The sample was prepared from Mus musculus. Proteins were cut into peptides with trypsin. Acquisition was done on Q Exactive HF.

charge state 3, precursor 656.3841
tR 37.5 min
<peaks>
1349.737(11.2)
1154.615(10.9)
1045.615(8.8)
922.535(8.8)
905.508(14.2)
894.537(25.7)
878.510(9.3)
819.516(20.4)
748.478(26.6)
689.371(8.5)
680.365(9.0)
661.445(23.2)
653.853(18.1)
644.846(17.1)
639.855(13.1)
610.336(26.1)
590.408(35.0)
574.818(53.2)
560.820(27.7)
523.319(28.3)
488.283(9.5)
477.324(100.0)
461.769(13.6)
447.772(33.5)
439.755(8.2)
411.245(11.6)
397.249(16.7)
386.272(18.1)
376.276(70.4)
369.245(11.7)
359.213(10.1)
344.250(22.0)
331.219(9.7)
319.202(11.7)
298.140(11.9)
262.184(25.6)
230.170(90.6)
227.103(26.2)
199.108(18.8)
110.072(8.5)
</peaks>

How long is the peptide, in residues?
The peptide is 15 residues long.

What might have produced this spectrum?
[TMT6plex]-RPGPPSTPEASAITK[TMT6plex], probability 99%

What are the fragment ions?
* 199.108 = int. TP
* 227.103 = int. PE
* 230.170 = whole tag
* 298.140 = int. PEA
* 319.202 = b4++
* 359.213 = b5-NH3++
* 376.276 = y1
* 386.272 = b1
* 411.245 = b6++
* 461.769 = b7++
* 477.324 = y2
* 523.319 = b3-NH3
* 574.818 = b9++
* 590.408 = y3
* 610.336 = b10++
* 644.846 = b11-H2O++
* 653.853 = b11++
* 661.445 = y4
* 680.365 = b12-H2O++
* 689.371 = b12++
* 748.478 = y5
* 819.516 = y6
* 894.537 = a7
* 905.508 = b7-NH3
* 922.535 = b7
* 1045.615 = y8

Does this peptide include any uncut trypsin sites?
No missed cleavages.

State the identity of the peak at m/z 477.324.
Peak at m/z 477.324, assigned y2: the last 2 residues (TK), charge 1+.

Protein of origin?
Titin (Ttn, A2ASS6), residues 26690 to 26704.

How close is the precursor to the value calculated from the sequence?
A theoretical m/z of 656.3824 puts the error at +2.6 ppm.